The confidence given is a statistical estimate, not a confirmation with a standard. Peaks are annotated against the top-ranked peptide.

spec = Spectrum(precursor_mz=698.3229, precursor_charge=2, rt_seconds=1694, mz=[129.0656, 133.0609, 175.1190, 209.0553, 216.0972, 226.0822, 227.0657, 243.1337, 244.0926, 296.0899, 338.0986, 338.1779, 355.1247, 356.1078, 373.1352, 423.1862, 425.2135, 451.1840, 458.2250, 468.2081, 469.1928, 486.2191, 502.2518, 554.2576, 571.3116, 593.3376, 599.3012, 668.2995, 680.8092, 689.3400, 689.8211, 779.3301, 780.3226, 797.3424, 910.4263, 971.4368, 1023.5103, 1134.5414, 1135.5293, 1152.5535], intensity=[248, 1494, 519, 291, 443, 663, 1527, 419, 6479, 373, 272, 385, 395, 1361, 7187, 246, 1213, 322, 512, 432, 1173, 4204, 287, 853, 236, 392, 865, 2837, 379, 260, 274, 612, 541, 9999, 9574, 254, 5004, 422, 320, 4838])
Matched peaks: y1 175.12; a2 216.10; b2-H2O 226.08; b2-NH3 227.07; int. EL 243.13; b2 244.09; b3-H2O 355.12; b3-NH3 356.11; b3 373.14; y3 425.21; a4 458.23; b4-H2O 468.21; b4-NH3 469.19; b4 486.22; y4 554.26; a5 571.31; b5 599.30; y5 668.30; y6-H2O 779.33; y6-NH3 780.32; y6 797.34; y7 910.43; b8 971.44; y8 1023.51; y9-H2O 1134.54; y9-NH3 1135.53; y9 1152.55
Putative peptide: DQELIENESYR (high, 99%)
Mods: none; Molecular formula: C58H90N16O24; Theoretical neutral mass: 1394.6314 Da; Precursor mass error: -0.1 ppm; Matched intensity: 92%

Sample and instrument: Fragmentation: HCD. Origin: chemical peptide synthesis.